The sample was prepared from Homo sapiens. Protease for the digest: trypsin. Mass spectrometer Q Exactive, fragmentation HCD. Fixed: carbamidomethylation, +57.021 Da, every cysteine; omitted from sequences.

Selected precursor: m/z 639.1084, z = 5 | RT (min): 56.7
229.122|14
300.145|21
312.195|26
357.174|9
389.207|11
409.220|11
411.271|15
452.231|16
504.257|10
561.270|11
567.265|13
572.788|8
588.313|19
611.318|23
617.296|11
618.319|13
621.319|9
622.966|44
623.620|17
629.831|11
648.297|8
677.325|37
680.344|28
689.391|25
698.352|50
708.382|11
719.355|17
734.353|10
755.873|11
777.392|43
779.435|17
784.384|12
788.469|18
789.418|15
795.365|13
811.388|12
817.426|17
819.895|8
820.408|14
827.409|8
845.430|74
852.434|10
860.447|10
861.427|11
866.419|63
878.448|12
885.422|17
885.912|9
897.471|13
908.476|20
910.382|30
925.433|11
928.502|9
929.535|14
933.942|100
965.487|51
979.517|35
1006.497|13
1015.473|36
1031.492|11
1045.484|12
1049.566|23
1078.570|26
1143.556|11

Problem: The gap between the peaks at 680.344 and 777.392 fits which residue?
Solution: Gap: 97.048 | Match: proline (P) | Residue mass: 97.053

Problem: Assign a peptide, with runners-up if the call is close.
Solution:
1. LRPEDSFMSVYPMQTEHHQTPLDYNR	0.99

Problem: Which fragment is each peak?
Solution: 933.942 is y15²⁺, 845.430 is b7, 698.352 is b6, 622.966 is y15³⁺, 777.392 is y6, 677.325 is y16³⁺, 1015.473 is y16²⁺, 680.344 is y5, 312.195 is internal-TPL, 611.318 is b5, 817.426 is a7, 885.422 is y14²⁺, 452.231 is y3, 567.265 is y4, 1006.497 is y8, 878.448 is y7, 1045.484 is b9-H2O, 811.388 is y13-NH3²⁺, 755.873 is y12²⁺, 925.433 is y15-NH3²⁺, 389.207 is y6²⁺, 1143.556 is y9, 861.427 is y7-NH3, 860.447 is y7-H2O, 819.895 is y13²⁺, 572.788 is b10-H2O²⁺, 827.409 is b7-H2O

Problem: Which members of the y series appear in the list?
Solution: y3, y4, y5, y6, y7, y8, y9, y12, y13, y14, y15 and y16.

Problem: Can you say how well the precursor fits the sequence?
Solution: Using the theoretical m/z of 639.0993, one obtains an error of +14.3 ppm.